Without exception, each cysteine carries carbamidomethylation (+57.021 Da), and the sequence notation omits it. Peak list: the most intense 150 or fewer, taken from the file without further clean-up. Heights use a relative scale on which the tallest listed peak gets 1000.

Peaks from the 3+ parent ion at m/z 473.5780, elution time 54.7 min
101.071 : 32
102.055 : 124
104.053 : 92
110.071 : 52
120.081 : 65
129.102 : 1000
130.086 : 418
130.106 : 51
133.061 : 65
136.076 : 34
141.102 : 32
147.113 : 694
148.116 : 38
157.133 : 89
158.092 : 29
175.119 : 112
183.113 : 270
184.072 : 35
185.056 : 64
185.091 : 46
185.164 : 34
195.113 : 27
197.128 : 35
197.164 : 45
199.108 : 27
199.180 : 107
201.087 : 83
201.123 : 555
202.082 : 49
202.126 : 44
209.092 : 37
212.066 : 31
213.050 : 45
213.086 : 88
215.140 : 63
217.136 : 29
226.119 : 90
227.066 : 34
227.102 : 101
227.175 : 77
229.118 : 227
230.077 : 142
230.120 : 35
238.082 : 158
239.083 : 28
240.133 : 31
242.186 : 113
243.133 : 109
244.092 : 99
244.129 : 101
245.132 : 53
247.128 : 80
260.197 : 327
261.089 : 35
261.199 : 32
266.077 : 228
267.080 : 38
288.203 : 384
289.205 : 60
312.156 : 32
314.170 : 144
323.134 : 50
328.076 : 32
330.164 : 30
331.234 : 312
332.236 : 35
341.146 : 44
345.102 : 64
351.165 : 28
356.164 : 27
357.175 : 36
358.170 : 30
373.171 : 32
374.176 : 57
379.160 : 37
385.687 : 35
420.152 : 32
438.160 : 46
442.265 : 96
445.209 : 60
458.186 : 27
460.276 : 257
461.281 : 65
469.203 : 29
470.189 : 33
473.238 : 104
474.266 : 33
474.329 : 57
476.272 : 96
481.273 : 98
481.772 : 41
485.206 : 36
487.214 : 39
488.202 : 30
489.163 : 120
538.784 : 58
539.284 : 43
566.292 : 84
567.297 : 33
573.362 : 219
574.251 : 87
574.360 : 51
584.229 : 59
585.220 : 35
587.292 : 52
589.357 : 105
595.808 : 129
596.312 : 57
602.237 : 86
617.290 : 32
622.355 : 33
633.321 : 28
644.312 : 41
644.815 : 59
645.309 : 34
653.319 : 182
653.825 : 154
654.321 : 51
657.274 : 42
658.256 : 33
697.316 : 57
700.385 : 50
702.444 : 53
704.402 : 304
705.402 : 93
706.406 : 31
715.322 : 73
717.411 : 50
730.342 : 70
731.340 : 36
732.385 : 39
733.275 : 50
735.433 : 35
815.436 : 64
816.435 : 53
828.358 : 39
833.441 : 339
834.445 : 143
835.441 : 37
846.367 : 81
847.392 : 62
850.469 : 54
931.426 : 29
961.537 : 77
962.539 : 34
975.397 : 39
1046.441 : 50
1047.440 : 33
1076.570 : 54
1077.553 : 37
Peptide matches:
* LDNDKEMLEALK (prob. 99%)
Intensity explained: 62%
Bonds covered: 11 of 11
Neutral mass: 1417.712 Da
Order not fixed by the main ion series: none
Assigned peaks:
- y1, 147.113
- y2, 260.197
- y3, 331.234
- y4, 460.276
- y5, 573.362
- y6, 704.402
- y7, 833.441
- y8, 961.537
- y8^2, 481.273
- y9, 1076.570
- y9^2, 538.784
- y10^2, 595.808
- y11^2, 653.319
- b2, 229.118
- b4, 458.186
- b6, 715.322
- b6^2, 358.170
- b7, 846.367
- y1-H2O, 129.102
- y1-NH3, 130.086
- y2-H2O, 242.186
- y4-H2O, 442.265
- y7-H2O, 815.436
- y10-NH3^2, 587.292
- y11-H2O^2, 644.312
- b6-H2O, 697.316
- b7-H2O, 828.358
- a2, 201.123
- internal EA, 201.087
- internal DN-CO, 202.082
- internal LE-CO, 215.140
- internal ML-CO, 217.136
- internal DN, 230.077
- internal LE, 243.133
- internal DK, 244.129
- internal ML, 245.132
- internal EM, 261.089
- internal LEA, 314.170
- internal DND, 345.102
- internal EML-H2O, 356.164
- internal DKE, 373.171
- internal EML, 374.176
- internal MLEA, 445.209
- internal NDKE, 487.214
- immonium E, 102.055
- immonium M, 104.053
- y1-H2O 13C, 130.106
- y1 13C, 148.116
- a2 13C, 202.126
- b2 13C, 230.120
- y2 13C, 261.199
- y3 13C, 332.236
- y4 13C, 461.281
- y8^2 13C, 481.772
- y9^2 13C, 539.284
- y5 13C, 574.360
- y10^2 13C, 596.312
- y11-H2O^2 13C, 644.815
- y11^2 13C, 653.825
- y11^2 13C2, 654.321
- y6 13C, 705.402
- y6 13C2, 706.406
- y7-H2O 13C, 816.435
- y7 13C, 834.445
- y7 13C2, 835.441
- y8 13C, 962.539
Further peaks fit a co-eluting peptide: DQLISELK (2+, m/z 473.27): b2 244.092, b3 357.175, y4 476.272, y5 589.357, y6 702.444

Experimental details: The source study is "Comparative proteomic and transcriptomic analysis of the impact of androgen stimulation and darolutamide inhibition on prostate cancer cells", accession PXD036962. The specimen is from Homo sapiens. Conditions of this sample: strain: VCaP; material: prostate cancer cell line. The digestion used trypsin. These are HCD spectra acquired on Q Exactive Plus.